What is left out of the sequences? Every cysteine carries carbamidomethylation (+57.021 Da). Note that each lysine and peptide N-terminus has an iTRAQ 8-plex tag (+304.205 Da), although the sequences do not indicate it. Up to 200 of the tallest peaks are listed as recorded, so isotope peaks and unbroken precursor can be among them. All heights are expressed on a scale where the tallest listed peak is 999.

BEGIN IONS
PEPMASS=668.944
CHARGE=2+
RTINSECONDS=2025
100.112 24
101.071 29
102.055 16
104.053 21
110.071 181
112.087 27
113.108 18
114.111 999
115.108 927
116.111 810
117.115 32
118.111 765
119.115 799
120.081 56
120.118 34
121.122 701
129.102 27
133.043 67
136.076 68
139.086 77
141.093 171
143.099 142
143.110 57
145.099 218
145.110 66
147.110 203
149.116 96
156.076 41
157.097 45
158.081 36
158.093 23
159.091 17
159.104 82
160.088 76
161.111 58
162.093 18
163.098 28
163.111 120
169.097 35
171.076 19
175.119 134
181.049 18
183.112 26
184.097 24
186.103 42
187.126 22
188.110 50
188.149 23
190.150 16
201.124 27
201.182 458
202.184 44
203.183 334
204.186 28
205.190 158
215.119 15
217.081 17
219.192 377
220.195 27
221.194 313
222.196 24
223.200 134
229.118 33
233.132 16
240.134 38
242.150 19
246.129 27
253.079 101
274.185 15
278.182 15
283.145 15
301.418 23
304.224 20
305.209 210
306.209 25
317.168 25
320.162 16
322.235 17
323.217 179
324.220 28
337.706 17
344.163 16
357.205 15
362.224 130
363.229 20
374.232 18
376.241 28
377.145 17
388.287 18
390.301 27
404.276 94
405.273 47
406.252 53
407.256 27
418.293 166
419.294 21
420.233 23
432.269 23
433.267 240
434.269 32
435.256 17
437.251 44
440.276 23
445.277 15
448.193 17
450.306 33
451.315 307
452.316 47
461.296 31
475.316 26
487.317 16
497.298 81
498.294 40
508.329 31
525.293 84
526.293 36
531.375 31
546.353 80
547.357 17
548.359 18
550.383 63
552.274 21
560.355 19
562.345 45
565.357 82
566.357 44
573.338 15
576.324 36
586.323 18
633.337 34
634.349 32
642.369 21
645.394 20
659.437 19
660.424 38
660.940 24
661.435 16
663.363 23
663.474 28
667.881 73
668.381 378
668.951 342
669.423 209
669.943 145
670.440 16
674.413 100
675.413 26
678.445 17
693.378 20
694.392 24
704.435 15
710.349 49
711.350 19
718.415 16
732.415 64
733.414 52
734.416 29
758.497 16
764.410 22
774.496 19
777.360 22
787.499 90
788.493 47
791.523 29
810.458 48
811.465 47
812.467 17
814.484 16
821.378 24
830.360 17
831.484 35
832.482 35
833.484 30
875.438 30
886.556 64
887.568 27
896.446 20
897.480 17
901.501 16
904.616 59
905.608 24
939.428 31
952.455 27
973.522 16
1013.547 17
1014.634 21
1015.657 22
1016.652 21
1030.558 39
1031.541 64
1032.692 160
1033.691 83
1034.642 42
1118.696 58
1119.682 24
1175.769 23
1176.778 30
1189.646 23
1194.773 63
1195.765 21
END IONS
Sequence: LGAQLVK - 0.80; IGAQLVK - 0.05
The sequence fits with Ile and with Leu.
Neutral mass: 1335.873 Da
Peak assignments (best match):
101.071  immonium Q
113.108  reporter
114.111  reporter
115.108  reporter
116.111  reporter
117.115  reporter
118.111  reporter
119.115  reporter
120.118  reporter
121.122  reporter
305.209  tag ion
306.209  tag ion M+1
390.301  a1
418.293  b1
419.294  b1 M+1
451.315  y1
452.316  y1 M+1
475.316  b2
546.353  b3
547.357  b3 M+1
550.383  y2
660.424  p-NH3++
663.474  y3
674.413  b4
675.413  b4 M+1
774.496  y4-NH3
787.499  b5
791.523  y4
886.556  b6

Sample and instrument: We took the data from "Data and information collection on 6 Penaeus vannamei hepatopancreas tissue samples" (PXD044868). Organism(s): Penaeus vannamei. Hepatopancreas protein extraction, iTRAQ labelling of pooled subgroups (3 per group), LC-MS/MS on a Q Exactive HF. Recorded for this sample: material: hepatopancreas; treatment: white spot syndrome virus infection; time: 12 h post infection. Digestion was done with trypsin. Instrument | Q Exactive HF.